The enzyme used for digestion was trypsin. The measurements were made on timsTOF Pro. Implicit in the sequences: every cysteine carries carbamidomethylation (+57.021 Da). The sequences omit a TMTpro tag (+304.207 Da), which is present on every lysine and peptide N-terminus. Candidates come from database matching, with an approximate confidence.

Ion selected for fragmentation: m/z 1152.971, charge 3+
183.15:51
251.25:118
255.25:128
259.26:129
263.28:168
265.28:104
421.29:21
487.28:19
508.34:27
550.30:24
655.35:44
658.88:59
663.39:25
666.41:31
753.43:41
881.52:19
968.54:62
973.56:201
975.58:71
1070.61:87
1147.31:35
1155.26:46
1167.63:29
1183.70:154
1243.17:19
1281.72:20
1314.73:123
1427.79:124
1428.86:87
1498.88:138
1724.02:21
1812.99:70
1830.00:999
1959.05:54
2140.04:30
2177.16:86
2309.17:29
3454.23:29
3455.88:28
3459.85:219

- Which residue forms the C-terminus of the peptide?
  Lysine, written K.

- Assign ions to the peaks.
  508.34: y2 +GK, 666.41: y4 +GT, 753.43: y5 +S, 968.54: y7 +SQ, 1167.63: y9 +AQ, 1830.00: y15, 1959.05: y16 +E, 973.56: b6, 1070.61: b7 +P, 1183.70: b8 +L, 1314.73: b9 +M, 1498.88: b11 +LA, 2177.16: b17, 1812.99: y15-NH3, 1147.31: prec-NH3 3+, 550.30: internal PPQNL, 655.35: internal PLMLAE, 663.39: internal PPQNLI

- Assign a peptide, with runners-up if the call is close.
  {"IQENALPLMLAEPPQNLIAQSQSGTGK": "99%"}

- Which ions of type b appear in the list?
  b6, b7, b8, b9, b11 and b17.

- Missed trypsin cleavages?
  No site was missed.